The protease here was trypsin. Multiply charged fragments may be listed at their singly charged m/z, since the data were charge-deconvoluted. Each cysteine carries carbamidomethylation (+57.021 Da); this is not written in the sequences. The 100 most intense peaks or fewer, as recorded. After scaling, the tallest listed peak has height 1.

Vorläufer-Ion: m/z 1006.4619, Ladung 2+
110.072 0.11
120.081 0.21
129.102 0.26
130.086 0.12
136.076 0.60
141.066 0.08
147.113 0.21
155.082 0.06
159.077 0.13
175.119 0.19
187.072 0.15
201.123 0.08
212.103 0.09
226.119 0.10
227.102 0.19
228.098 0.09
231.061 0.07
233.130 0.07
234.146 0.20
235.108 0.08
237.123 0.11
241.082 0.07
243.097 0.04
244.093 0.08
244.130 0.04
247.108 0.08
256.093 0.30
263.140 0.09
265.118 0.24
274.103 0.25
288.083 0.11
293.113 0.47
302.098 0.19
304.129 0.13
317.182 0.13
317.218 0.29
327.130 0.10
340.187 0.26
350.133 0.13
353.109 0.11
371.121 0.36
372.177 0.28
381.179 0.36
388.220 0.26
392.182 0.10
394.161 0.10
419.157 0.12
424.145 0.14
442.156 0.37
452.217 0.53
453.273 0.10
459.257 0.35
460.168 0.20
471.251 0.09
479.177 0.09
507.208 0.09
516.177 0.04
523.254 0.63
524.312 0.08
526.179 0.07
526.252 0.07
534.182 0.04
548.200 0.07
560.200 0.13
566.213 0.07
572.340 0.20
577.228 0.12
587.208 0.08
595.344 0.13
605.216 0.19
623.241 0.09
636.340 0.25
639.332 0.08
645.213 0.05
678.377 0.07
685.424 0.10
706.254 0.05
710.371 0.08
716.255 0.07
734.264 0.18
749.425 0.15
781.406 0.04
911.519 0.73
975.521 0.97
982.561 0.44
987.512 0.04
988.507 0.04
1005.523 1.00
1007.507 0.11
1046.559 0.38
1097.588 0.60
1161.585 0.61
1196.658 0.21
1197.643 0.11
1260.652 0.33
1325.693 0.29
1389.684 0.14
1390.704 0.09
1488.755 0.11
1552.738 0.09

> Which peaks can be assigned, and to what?
147.11,y1 +K
234.15,y2 +S
381.18,y3 +M[Oxidation]
452.22,y4 +A
523.25,y5 +A
636.34,y6 +L
749.43,y7 +L
975.52,y9 +PE
1046.56,y10 +A
1161.59,y11 +D
1260.65,y12 +V
1389.68,y13 +E
187.07,b2 +AD
302.10,b3 +D
460.17,b5 +GT
129.10,y1-H2O
130.09,y1-NH3
317.18,y3-CH4SO
388.22,y4-CH4SO
459.26,y5-CH4SO
572.34,y6-CH4SO
685.42,y7-CH4SO
911.52,y9-CH4SO
982.56,y10-CH4SO
1097.59,y11-CH4SO
1196.66,y12-CH4SO
1325.69,y13-CH4SO
1488.76,y14-CH4SO
442.16,b5-H2O
605.22,b6-H2O
734.26,b7-H2O
159.08,a2
274.10,a3
227.10,int. PE
231.06,int. DD
237.12,int. TY-CO
247.11,int. TY-H2O
265.12,int. TY
288.08,int. DDG
293.11,int. YE
340.19,int. PEL
392.18,int. YEV
394.16,int. TYE
453.27,int. PELL
507.21,int. YEVD
524.31,int. PELLA
595.34,int. PELLAA
136.08,immonium Y

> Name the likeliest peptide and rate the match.
ADDGTYEVDAPELLAAM[Oxidation]SK (prob. 99%)

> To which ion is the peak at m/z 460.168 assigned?
m/z 460.168 is labelled b5, which refers to the first 5 residues (ADDGT), charge 1+.

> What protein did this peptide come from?
Uncharacterized protein LOC118280922 isoform X4 (LOC118280922, A0A9R0F1B4, Spodoptera frugiperda), residues 1112 to 1130.

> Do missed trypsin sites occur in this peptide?
No missed cleavages.

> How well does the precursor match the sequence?
m/z calculated: 1006.4619. Resulting error: 0.0 ppm.